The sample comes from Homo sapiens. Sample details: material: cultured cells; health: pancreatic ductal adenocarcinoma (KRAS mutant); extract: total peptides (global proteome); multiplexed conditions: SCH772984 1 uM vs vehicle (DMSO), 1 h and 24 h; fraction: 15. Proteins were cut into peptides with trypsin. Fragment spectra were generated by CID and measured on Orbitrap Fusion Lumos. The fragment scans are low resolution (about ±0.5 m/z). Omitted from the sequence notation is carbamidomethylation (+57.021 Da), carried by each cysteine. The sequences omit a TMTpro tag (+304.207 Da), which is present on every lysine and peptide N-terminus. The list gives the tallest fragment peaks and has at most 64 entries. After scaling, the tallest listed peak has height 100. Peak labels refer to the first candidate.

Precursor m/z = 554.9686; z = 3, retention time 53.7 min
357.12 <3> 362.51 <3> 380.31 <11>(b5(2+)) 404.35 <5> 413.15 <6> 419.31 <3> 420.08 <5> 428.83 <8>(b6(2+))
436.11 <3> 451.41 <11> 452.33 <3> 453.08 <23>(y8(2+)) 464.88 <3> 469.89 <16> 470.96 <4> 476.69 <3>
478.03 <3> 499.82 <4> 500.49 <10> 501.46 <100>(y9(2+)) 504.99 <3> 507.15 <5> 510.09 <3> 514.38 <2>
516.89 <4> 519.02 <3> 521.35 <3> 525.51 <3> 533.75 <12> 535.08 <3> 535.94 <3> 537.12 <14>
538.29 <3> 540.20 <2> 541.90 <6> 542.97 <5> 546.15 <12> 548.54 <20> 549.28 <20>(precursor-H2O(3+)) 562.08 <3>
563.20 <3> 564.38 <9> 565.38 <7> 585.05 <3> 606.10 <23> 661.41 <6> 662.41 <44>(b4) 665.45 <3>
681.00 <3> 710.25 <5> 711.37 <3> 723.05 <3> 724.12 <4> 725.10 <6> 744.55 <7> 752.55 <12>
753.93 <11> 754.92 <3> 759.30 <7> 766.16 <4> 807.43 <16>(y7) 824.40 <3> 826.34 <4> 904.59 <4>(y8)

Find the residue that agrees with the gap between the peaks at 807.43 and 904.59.
Measured gap 97.16 versus residue mass 97.05: a match to proline (P).

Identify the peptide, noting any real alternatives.
GGNEPPPPPPPFR
Probability: 98%

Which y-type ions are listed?
y7, y8 and y9.